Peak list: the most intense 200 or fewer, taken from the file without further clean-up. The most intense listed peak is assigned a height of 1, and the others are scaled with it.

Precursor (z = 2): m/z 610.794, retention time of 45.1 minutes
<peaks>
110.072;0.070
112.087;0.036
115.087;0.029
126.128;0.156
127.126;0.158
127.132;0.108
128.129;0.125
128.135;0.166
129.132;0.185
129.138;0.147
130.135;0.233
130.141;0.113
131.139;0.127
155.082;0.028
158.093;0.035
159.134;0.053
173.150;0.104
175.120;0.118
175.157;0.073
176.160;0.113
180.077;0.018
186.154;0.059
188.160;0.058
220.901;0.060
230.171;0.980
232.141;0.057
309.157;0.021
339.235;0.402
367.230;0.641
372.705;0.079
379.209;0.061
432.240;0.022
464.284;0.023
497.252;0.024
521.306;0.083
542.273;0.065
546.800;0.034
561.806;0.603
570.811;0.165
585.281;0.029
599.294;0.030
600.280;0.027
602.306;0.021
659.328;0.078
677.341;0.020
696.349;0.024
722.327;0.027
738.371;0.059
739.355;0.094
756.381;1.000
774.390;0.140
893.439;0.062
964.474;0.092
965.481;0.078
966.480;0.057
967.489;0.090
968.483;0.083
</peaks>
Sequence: [TMT6plex]-HPGPGS[Phospho]FGR, probability 99%
Monoisotopic mass: 1219.5702 Da
Matched intensity: 77%
Bonds covered: 6 of 8
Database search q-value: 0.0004
Protein match: Ephrin-B3 (Efnb3, O35393)
Location: 263-271
Protein's organism: Mus musculus
Observed mass: 1219.573 Da
Order not shown by the fragments: P4-S6
Matched peaks: 756.381 -> y(8)-H3PO4, 230.171 -> whole tag, 367.230 -> b(1), 561.806 -> precursor-H3PO4(2+), 339.235 -> a(1), 130.135 -> tag reporter, 129.132 -> tag reporter, 128.135 -> tag reporter, 127.126 -> tag reporter, 126.128 -> tag reporter, 129.138 -> tag reporter, 131.139 -> tag reporter, 128.129 -> tag reporter, 175.120 -> y(1), 130.141 -> tag reporter, 127.132 -> tag reporter, 521.306 -> b(3), 372.705 -> b(6)-H3PO4(2+), 659.328 -> y(7)-H3PO4, 110.072 -> immonium H, 379.209 -> y(3), 232.141 -> y(2), 112.087 -> immonium R-NH3, 158.093 -> y(1)-NH3, 155.082 -> int. PG, 464.284 -> b(2), 309.157 -> int. PGPG, 602.306 -> y(6)-H3PO4

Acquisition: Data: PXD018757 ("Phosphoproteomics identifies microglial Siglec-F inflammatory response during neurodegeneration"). The sample analysed here came from Mus musculus. Recorded for this sample: method: TMT labelled, phosphopeptide enrichment, LC-MS/MS. Digestion enzyme: trypsin. The spectra were recorded with HCD fragmentation.